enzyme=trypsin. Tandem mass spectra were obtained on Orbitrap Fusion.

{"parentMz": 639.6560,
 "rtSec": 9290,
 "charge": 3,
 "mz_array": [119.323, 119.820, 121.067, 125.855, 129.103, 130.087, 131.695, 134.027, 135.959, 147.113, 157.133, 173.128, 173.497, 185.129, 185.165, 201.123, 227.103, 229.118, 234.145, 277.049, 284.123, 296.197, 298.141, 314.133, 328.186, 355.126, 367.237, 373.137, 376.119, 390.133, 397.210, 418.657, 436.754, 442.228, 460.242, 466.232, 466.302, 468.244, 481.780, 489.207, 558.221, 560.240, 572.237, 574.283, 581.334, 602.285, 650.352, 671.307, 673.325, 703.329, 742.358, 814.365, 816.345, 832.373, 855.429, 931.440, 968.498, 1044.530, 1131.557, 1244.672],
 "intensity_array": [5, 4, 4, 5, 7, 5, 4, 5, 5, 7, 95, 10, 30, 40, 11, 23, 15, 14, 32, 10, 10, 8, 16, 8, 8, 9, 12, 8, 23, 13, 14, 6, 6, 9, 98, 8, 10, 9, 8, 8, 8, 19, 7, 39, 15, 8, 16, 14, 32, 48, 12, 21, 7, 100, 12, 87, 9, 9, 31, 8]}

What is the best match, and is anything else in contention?
AIVDC[Carboxymethyl]IISIVEENPESK
Posterior probability: 0.99

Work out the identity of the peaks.
- y1 +K, 147.11
- y2 +S, 234.15
- y4 +PE, 460.24
- y5 +N, 574.28
- y6 +E, 703.33
- y7 +E, 832.37
- y8 +V, 931.44
- y9 +I, 1044.53
- y10 +S, 1131.56
- b2 +AI, 185.13
- b5 +VDC[Carboxymethyl], 560.24
- b6 +I, 673.33
- y1-H2O, 129.10
- y1-NH3, 130.09
- y4-H2O, 442.23
- y7-H2O, 814.37
- b8-H2O, 855.43
- a2, 157.13
- int(IS-CO), 173.13
- int(IS), 201.12
- int(PE), 227.10
- int(VE), 229.12
- int(DC[Carboxymethyl]), 277.05
- int(PES), 314.13
- int(IVD), 328.19
- int(EEN-H2O), 355.13
- int(EEN), 373.14
- int(VDC[Carboxymethyl]), 376.12
- int(DC[Carboxymethyl]I), 390.13

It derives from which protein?
Coatomer subunit gamma-2 (COPG2, Q9UBF2), residues 416 to 432.

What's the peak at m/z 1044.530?
m/z: 1044.530 | Ion: y9 | Description: the last 9 residues (IVEENPESK), charge 1+

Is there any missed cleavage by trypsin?
The peptide contains none.

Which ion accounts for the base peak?
At m/z 832.373: y7, corresponding to the last 7 residues (EENPESK), charge 1+.